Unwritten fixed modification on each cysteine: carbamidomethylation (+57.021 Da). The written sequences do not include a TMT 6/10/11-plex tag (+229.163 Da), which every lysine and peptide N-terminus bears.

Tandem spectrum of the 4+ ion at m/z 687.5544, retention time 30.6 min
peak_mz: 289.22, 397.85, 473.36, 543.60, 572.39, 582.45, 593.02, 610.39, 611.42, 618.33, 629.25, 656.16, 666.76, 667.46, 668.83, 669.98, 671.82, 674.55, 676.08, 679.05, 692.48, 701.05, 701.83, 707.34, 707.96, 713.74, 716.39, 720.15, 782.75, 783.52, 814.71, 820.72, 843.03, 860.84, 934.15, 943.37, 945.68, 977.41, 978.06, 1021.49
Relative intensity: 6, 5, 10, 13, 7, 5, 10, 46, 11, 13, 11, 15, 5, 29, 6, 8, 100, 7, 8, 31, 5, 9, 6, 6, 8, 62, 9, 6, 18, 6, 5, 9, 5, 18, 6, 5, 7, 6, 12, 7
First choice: QDHPSSM(ox)GVYGQESGGFSGPGENR and a sodium ion in place of a proton (+21.982 Da), position not fixed by the fragments 90%
Measured neutral mass: 2746.188 Da
Peak labels:
| m/z | ion |
|---|---|
| 289.22 | y2 |
| 397.85 | b5++ |
| 473.36 | b2 |
| 543.60 | b8++ |
| 572.39 | y5 |
| 582.45 | a3 |
| 593.02 | b9++ |
| 610.39 | b3 |
| 611.42 | b3 M+1 |
| 629.25 | y6 |
| 671.82 | y13++ |
| 674.55 | b10++ |
| 701.05 | y14++ |
| 707.34 | b4 |
| 716.39 | y7 |
| 782.75 | y15++ |
| 860.84 | y17++ |

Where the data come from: The sample was prepared from Homo sapiens. Sample details: run type: fraction series; strain: Jurkat; material: cells; health: T-cell acute lymphoblastic leukemia cell line; time: 4 hours; tmt channels: vehicle (DMSO) x3, ALV1 1 µM, ALV2 1 µM; fraction: 20. enzyme=trypsin. Setup: Orbitrap Fusion Lumos, CID. Fragments were measured at unit resolution, so match them within 0.5 m/z.